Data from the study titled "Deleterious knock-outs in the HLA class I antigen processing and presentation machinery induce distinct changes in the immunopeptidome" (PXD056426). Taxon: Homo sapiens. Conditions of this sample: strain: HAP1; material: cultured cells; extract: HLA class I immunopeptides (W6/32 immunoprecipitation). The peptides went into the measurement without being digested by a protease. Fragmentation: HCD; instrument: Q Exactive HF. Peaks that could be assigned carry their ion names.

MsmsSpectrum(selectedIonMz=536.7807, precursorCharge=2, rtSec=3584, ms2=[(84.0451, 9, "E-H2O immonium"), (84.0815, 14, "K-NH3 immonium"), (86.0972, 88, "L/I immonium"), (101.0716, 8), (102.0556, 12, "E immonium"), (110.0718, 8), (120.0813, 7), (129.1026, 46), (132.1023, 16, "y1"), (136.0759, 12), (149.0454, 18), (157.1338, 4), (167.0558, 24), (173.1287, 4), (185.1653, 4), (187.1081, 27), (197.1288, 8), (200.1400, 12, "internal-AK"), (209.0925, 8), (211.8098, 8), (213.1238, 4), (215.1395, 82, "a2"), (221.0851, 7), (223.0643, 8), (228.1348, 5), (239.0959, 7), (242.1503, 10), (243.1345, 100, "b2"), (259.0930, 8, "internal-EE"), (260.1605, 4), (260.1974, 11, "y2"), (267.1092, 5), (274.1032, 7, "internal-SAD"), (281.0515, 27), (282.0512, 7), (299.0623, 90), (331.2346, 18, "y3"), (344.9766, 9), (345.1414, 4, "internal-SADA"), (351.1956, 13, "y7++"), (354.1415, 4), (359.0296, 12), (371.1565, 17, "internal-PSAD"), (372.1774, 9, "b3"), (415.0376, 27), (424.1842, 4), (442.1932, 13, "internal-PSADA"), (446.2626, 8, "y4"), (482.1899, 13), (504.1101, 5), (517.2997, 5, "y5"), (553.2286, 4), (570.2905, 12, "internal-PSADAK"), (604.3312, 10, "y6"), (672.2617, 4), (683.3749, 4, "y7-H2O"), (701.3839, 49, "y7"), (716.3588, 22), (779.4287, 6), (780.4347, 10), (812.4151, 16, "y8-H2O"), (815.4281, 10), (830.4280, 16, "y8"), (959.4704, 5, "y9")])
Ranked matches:
  LEEPSADAKL | 99%
Modified residues: none | Calculated monoisotopic mass: 1071.5448 Da | Explained intensity: 53% | Bond coverage: 9 of 9 | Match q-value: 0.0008 | Species: Homo sapiens | Observed mass: 1071.547 Da